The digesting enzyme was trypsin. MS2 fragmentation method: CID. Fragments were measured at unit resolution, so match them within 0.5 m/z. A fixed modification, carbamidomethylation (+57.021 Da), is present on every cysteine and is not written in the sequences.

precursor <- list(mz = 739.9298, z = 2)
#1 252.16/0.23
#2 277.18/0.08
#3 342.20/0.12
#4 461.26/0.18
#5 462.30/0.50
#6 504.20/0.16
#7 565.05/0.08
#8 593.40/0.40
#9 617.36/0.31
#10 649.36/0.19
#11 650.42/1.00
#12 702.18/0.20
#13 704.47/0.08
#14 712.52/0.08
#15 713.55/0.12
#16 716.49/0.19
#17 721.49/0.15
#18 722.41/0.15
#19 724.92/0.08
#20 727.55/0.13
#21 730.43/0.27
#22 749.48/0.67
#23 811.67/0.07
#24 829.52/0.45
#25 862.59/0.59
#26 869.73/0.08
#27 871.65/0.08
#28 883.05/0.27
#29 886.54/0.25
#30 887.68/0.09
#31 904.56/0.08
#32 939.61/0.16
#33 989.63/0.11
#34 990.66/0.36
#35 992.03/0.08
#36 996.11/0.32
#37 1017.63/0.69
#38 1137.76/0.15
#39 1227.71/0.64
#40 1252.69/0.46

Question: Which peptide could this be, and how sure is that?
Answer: LIDFQIVGMPLPK(+8), confident

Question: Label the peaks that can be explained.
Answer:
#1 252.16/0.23 [y2]
#2 277.18/0.08 [none]
#3 342.20/0.12 [b3]
#4 461.26/0.18 [a4]
#5 462.30/0.50 [y4]
#6 504.20/0.16 [none]
#7 565.05/0.08 [none]
#8 593.40/0.40 [y5]
#9 617.36/0.31 [b5]
#10 649.36/0.19 [none]
#11 650.42/1.00 [y6]
#12 702.18/0.20 [none]
#13 704.47/0.08 [none]
#14 712.52/0.08 [b6-H2O]
#15 713.55/0.12 [none]
#16 716.49/0.19 [none]
#17 721.49/0.15 [none]
#18 722.41/0.15 [none]
#19 724.92/0.08 [none]
#20 727.55/0.13 [none]
#21 730.43/0.27 [b6]
#22 749.48/0.67 [y7]
#23 811.67/0.07 [b7-H2O]
#24 829.52/0.45 [b7]
#25 862.59/0.59 [y8]
#26 869.73/0.08 [none]
#27 871.65/0.08 [none]
#28 883.05/0.27 [none]
#29 886.54/0.25 [b8]
#30 887.68/0.09 [b8 13C]
#31 904.56/0.08 [none]
#32 939.61/0.16 [none]
#33 989.63/0.11 [none]
#34 990.66/0.36 [y9]
#35 992.03/0.08 [none]
#36 996.11/0.32 [none]
#37 1017.63/0.69 [b9]
#38 1137.76/0.15 [y10]
#39 1227.71/0.64 [b11]
#40 1252.69/0.46 [y11]

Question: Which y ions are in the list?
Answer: y2, y4, y5, y6, y7, y8, y9, y10 and y11.

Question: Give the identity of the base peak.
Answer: Assignment for m/z 650.42: y6, i.e. the last 6 residues (GMPLPK), charge 1+.

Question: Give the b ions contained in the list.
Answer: b3, b5, b6, b7, b8, b9 and b11.